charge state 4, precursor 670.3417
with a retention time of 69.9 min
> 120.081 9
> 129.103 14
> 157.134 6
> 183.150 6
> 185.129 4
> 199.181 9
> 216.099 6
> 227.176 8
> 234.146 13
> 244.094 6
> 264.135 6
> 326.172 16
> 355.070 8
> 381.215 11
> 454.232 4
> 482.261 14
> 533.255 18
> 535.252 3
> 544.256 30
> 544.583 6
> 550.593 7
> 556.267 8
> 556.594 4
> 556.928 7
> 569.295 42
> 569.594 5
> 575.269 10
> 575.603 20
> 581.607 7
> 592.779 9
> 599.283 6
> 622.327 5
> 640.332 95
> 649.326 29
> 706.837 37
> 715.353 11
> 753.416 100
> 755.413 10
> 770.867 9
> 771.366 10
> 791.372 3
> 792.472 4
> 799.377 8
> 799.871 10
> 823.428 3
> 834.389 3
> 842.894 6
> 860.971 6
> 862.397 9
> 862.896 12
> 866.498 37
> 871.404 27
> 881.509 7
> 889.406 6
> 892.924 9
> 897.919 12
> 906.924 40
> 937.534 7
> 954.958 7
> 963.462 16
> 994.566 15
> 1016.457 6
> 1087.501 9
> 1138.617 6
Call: KSQENKGEDAPLDQGSGAILASTFSK
Est. probability: 99%
Monoisotopic mass: 2677.3195 Da | Protein match: tRNA (guanine-N(7)-)-methyltransferase non-catalytic subunit WDR4 (WDR4, P57081) | Location: 46-71 | Protein's organism: Homo sapiens | Neutral mass: 2677.338 Da | Residues whose order the peaks leave open: K1-D9, S25-K26
Peak labels:
120.081: Imm-F
129.103: y1-H2O+
157.134: int AI-CO
185.129: int AI
199.181: int IL-CO
216.099: int SQ
227.176: int IL
234.146: y2+
244.094: int EN
326.172: int PLD
381.215: y3+
454.232: int PLDQ
482.261: y4+
533.255: b15+++
535.252: b10-H2O++
544.256: b10++
569.295: y5+
592.779: b11++
622.327: y6-H2O+
640.332: y6+
649.326: b12++
706.837: b13++
753.416: y7+
770.867: b14++
771.366: b14++ 13C
799.377: b15++
799.871: b15++ 13C
823.428: y17-NH3++
834.389: b16-NH3++
842.894: b16++
862.397: b17-H2O++
862.896: b17-NH3++
866.498: y8+
871.404: b17++
897.919: b18-H2O++
906.924: b18++
937.534: y9+
954.958: b19-NH3++
963.462: b19++
994.566: y10+
1016.457: b9+
1087.501: b10+
1138.617: y12+

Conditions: Taxon: Homo sapiens. The digestion used trypsin. The fragments were produced by HCD.